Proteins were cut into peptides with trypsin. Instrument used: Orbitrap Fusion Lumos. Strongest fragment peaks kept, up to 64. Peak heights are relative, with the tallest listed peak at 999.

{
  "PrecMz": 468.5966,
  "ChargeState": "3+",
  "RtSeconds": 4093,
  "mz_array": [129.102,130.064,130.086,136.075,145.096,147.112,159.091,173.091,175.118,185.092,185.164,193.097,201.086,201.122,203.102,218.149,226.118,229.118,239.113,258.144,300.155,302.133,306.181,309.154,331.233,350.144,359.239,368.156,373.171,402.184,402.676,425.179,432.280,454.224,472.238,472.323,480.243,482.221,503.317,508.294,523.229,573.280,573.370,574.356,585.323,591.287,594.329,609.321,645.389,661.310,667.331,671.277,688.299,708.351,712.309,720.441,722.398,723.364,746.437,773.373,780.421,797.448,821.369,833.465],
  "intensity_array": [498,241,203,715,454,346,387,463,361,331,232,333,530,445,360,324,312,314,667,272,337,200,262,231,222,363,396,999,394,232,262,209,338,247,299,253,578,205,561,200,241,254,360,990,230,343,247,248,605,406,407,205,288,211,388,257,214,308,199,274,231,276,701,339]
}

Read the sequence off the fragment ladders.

The precursor's neutral mass is 1402.768 Da, given m/z 468.5966 and charge 3+.

We read the y series from the C-terminus, starting from water plus a proton (19.018):
y1 147.112: +128.094 = K
y2 218.149: +71.037 = A
y3 331.233: +113.084 = L/I
y4 432.280: +101.047 = T
y5 503.317: +71.037 = A
y6 574.356: +71.039 = A
y7 645.389: +71.033 = A
y8 746.437: +101.048 = T
y9 833.465: +87.028 = S
From the final y ion to the full peptide (MH+): 570.31 = a gap, not read here

b ladder as read from the N-terminus, with a proton (1.007) as the base:
b2 173.091: +172.084 = a gap consistent with A + T
b4 373.171: +200.080 = a gap consistent with A + E
b5 472.238: +99.067 = V

Across the two ladders, b 472.238 to the complement of y 833.465: 99.08 = V

These steps get as far as <172.084><200.080>VVSTAAATLAK, leaving the gaps open. Each L may be isoleucine.

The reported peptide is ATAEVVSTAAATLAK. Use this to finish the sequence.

172.084 = AT (calculated 172.085)
200.080 = AE (calculated 200.080)
Calculated mass 1402.767 Da; observed 1402.768 Da.

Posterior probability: 99%
Matched peaks:
- y1, 147.112
- y2, 218.149
- y3, 331.233
- y4, 432.280
- y5, 503.317
- y6, 574.356
- y7, 645.389
- y8, 746.437
- y9, 833.465
- b2, 173.091
- b4, 373.171
- b5, 472.238
- y1-H2O, 129.102
- y1-NH3, 130.086
- y2-NH3, 201.122
- b3-H2O, 226.118
- b5-H2O, 454.224
- a2, 145.096
- internal AEV, 300.155
- internal TAE, 302.133
Probable co-eluting peptide: ESFTILAR, charge 2, m/z 468.76; its peaks: y1 175.118, y3 359.239, y4 472.323, y5 573.370, y6 720.441